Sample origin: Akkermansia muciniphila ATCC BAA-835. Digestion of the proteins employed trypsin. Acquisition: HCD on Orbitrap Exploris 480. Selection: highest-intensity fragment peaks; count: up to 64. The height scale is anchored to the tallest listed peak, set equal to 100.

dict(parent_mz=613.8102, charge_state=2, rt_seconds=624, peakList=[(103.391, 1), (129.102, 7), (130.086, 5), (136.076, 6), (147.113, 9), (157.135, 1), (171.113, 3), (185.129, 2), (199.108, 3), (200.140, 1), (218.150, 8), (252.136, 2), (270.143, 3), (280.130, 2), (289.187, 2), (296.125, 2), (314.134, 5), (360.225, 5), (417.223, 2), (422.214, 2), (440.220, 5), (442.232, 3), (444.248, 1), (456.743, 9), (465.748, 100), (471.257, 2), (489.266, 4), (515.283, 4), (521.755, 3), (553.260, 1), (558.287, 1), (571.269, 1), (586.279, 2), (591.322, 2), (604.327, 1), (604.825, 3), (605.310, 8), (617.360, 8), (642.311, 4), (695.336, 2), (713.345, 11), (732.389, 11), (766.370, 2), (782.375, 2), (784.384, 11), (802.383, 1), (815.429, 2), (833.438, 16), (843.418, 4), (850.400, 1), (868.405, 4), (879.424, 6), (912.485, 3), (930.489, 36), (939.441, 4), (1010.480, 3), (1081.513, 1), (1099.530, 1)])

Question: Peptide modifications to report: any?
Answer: Nope.

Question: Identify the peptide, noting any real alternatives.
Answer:
1. IAYPSHNPEAK [almost certain, 99%]

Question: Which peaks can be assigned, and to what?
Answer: 147.113 = y1 +K, 218.150 = y2 +A, 444.248 = y4 +PE, 558.287 = y5 +N, 695.336 = y6 +H, 782.375 = y7 +S, 879.424 = y8 +P, 440.220 = y8(2+), 521.755 = y9(2+) +Y, 185.129 = b2 +IA, 129.102 = y1-H2O, 130.086 = y1-NH3, 200.140 = y2-H2O, 157.135 = a2, 605.310 = prec-NH3(2+), 136.076 = immonium Y

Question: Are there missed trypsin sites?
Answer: Zero missed sites.

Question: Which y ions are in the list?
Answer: y1, y2, y4, y5, y6, y7, y8 and y9.